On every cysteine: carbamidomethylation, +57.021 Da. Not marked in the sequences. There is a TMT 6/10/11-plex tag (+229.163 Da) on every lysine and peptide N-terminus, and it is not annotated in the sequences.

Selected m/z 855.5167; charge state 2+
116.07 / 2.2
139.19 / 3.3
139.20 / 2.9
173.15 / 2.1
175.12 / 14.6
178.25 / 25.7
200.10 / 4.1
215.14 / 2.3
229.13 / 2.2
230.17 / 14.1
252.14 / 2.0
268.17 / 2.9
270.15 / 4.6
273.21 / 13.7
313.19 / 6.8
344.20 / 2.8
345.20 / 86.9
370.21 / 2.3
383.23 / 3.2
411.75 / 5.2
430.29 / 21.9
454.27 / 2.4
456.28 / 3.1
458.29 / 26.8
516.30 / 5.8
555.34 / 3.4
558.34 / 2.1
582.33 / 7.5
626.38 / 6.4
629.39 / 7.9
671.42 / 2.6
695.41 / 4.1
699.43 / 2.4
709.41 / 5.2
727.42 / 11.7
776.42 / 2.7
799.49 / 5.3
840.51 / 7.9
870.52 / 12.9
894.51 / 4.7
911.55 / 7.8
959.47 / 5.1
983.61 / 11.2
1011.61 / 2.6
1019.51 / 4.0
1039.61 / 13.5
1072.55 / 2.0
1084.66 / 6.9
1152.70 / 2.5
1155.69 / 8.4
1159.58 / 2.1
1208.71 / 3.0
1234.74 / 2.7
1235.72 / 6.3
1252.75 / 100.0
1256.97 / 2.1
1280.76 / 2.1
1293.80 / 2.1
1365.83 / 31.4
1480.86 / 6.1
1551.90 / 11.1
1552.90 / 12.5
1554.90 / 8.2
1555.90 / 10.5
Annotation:
y1: 175.12
internal AQ: 200.10
internal TL: 215.14
y2-NH3: 229.13
cleaved tag: 230.17
internal PAT-H2O: 252.14
internal PAT: 270.15
internal LAQ: 313.19
b1: 345.20
internal QIQ: 370.21
internal IPAT: 383.23
a2: 430.29
internal PATLA: 454.27
b2: 458.29
b3: 555.34
y5: 558.34
internal PATLAQ: 582.33
b4: 626.38
y6: 671.42
a5: 699.43
b5-H2O: 709.41
b5: 727.42
y7: 799.49
b6: 840.51
y8: 870.52
b7: 911.55
y9: 983.61
a8: 1011.61
b8: 1039.61
y10: 1084.66
b9: 1152.70
y11: 1155.69
y12-H2O: 1234.74
y12-NH3: 1235.72
y12: 1252.75
b10: 1280.76
y13: 1365.83
Likeliest peptide: DIPATLAQIQALAR (99%)
Formula: C73[13C]4H133N20[15N]O22 | Theoretical neutral mass: 1709.0039 Da | Precursor error: +8.8 ppm | Source protein: 4-hydroxy-3-methylbut-2-en-1-yl diphosphate synthase (flavodoxin) (ispG, B8FR29) | Stretches of unproven order: A11-A13

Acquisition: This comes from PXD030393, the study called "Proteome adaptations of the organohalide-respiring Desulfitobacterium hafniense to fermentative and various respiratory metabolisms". The sample analysed here came from Desulfitobacterium hafniense DCB-2. Sample conditions: strain: DCB-2; material: cells; extract: OFF-Gel peptide fraction; fraction: 07. Peptides were produced with trypsin as the protease. Setup: Orbitrap Fusion Lumos, HCD.